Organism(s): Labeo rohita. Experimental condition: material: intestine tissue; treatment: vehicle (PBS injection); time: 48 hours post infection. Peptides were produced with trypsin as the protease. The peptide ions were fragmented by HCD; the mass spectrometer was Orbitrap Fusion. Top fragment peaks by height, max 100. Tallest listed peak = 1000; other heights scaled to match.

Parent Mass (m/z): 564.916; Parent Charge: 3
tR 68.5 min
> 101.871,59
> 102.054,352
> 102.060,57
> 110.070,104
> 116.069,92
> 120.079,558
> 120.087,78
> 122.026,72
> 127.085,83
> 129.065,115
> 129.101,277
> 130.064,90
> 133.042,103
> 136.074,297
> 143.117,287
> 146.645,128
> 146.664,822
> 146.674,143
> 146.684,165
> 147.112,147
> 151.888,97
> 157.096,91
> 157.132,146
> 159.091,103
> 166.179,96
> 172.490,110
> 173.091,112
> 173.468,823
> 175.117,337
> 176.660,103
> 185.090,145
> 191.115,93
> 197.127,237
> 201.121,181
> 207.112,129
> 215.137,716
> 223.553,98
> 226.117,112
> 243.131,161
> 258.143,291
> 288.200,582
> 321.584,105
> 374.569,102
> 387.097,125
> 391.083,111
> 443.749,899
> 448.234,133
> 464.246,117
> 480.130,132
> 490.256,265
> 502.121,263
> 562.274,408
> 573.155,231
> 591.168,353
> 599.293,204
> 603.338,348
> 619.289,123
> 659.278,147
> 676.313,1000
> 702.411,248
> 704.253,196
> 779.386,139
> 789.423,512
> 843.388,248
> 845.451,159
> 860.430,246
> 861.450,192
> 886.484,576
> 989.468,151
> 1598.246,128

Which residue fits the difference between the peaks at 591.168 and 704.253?
Taking the difference yields 113.085, in agreement with leucine or isoleucine (L/I), residue mass 113.084.

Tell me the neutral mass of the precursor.
First m/z − 1.00728, then × 3: 1691.726 Da.

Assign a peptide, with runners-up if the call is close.
EC[+57.0215]DDAIEALNNC[+57.0215]IR
Est. probability: 99%

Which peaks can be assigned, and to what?
102.054 (a1), 133.042 (imm. C(cam)), 175.117 (y1), 288.200 (y2), 387.097 (b3-H2O), 448.234 (y3), 502.121 (b4-H2O), 562.274 (y4), 573.155 (b5-H2O), 591.168 (b5), 659.278 (y5-NH3), 676.313 (y5), 704.253 (b6), 860.430 (y7), 989.468 (y8)

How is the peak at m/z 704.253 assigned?
At m/z 704.253: b6, corresponding to the first 6 residues (ECDDAI), charge 1+.